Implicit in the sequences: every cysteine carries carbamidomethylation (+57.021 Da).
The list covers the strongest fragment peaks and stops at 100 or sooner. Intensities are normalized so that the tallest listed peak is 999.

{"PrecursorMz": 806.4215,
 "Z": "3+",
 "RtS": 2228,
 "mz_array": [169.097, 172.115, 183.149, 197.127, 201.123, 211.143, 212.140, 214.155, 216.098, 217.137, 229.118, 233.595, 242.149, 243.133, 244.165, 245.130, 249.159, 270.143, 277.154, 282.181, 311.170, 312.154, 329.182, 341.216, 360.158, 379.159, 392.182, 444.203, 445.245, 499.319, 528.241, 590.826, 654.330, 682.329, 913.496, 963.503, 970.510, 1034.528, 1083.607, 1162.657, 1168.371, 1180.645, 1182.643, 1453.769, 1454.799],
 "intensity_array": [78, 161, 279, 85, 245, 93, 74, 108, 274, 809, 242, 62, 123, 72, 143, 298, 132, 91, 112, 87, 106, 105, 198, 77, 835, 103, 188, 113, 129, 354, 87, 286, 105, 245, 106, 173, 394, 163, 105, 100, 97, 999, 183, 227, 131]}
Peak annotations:
169.097  int. PA
183.149  int. PI-28
197.127  int. VP
201.123  y(2)-17
211.143  int. PI
214.155  int. QI-28
216.098  int. SQ
217.137  a(2)
229.118  int. LD
242.149  int. QI
245.130  b(2)
249.159  int. LY-28
277.154  int. LY
282.181  int. PAL
311.170  int. SQI-18
329.182  int. SQI
360.158  b(3)
379.159  int. YSQ
392.182  int. DLY
499.319  y(5)
590.826  y(11)^2
682.329  int. PIGYNH
913.496  y(8)
970.510  y(9)
1083.607  y(10)
1180.645  y(11)
1453.769  y(14)
Candidate peptides:
1. MLDLYSQISSVPIGYNHPALAK | 90%
Mods: none
Precursor error: -1.4 ppm
Backbone bonds with an ion: 8 of 21
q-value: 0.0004
Protein match: 4-aminobutyrate aminotransferase, mitochondrial (Abat, P61922)

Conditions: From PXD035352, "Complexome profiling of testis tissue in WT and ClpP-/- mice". Species sampled: Mus musculus. The study asks how loss of the mitochondrial matrix peptidase CLPP (model of Perrault syndrome) affects assembly and stability of mitochondrial protein complexes. Mitochondria from testis of one wild-type and one ClpP-/- mouse (8 weeks) were separated by blue native gel electrophoresis, and each lane was cut into fractions analysed by LC-MS/MS (complexome profiling). The sample: run type: fraction series; material: testis mitochondria; genotype: ClpP knockout; extract: digitonin-solubilised mitochondrial complexes, blue native gel slice. Cleavage enzyme: trypsin. Fragmentation by HCD; spectra measured on Q Exactive.